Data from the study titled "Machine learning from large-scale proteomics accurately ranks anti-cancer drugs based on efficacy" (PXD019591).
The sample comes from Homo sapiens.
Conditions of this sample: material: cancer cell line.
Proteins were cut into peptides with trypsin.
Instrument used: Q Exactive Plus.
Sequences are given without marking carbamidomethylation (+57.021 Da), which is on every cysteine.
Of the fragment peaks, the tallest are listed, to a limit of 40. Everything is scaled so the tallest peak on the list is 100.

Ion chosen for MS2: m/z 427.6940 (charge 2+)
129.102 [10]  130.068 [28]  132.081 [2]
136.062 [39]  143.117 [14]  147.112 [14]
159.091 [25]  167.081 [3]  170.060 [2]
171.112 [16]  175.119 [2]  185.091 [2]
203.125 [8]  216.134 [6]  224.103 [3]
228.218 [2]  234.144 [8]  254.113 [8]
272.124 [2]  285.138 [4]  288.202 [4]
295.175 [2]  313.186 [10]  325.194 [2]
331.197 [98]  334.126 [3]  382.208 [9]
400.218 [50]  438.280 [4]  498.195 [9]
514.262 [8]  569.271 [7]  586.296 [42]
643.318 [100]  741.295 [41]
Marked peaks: y1-H2O at 129.102 | a2 at 143.117 | y1 at 147.112 | imm. W at 159.091 | PS-H2O internal at 167.081 | b2 at 171.112 | PS internal at 185.091 | y2-H2O at 216.134 | y2 at 234.144 | y3-H2O at 313.186 | y3 at 331.197 | y5-NH3 2+ at 334.126 | y4-H3PO4 at 400.218 | y4 at 498.195 | y5-H3PO4 at 586.296 | y6-H3PO4 at 643.318 | y6 at 741.295
ID: LGWS[Phospho]PSK
Reliability: 0.99
Mods: phosphorylation on S4 | Formula: C36H56N9O13P | Calculated monoisotopic mass: 853.3735 Da | Cleavages seen: 6 of 6 | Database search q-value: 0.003 | Taxon: Homo sapiens | Neutral mass: 853.373 Da | Order not shown by the fragments: none